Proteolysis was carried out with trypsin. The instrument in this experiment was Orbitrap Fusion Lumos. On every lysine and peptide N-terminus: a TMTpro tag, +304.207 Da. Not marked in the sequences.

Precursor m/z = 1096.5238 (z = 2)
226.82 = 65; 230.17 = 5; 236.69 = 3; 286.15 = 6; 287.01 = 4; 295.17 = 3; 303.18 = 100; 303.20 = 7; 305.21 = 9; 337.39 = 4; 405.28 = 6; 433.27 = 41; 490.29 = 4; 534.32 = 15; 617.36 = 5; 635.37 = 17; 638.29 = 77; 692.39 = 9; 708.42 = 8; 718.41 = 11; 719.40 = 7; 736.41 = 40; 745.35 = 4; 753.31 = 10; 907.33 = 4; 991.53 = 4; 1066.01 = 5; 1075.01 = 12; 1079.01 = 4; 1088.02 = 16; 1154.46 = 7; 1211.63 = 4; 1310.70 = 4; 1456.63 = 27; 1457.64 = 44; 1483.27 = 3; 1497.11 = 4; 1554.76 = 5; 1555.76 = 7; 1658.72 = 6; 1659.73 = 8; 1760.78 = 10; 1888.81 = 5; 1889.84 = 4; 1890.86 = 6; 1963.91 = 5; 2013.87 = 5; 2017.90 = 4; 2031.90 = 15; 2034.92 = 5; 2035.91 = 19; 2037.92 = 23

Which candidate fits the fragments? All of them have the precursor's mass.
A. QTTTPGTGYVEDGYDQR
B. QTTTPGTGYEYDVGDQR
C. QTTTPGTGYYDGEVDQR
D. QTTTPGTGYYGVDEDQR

Choice A, QTTTPGTGYVEDGYDQR.

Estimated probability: 99%
Peak assignments: 286.15 -> y(2)-NH3, 303.18 -> y(2), 305.21 -> intact tag, 405.28 -> a(1), 433.27 -> b(1), 534.32 -> b(2), 617.36 -> b(3)-H2O, 635.37 -> b(3), 638.29 -> y(5), 708.42 -> a(4), 718.41 -> b(4)-H2O, 719.40 -> b(4)-NH3, 736.41 -> b(4), 753.31 -> y(6), 991.53 -> b(7), 1088.02 -> precursor-NH3²⁺, 1211.63 -> b(9), 1310.70 -> b(10), 1456.63 -> y(13), 1457.64 -> y(13) iso1, 1554.76 -> b(12), 1555.76 -> b(12) iso1, 1658.72 -> y(15), 1659.73 -> y(15) iso1, 1889.84 -> b(15), 1890.86 -> b(15) iso1, 2017.90 -> b(16)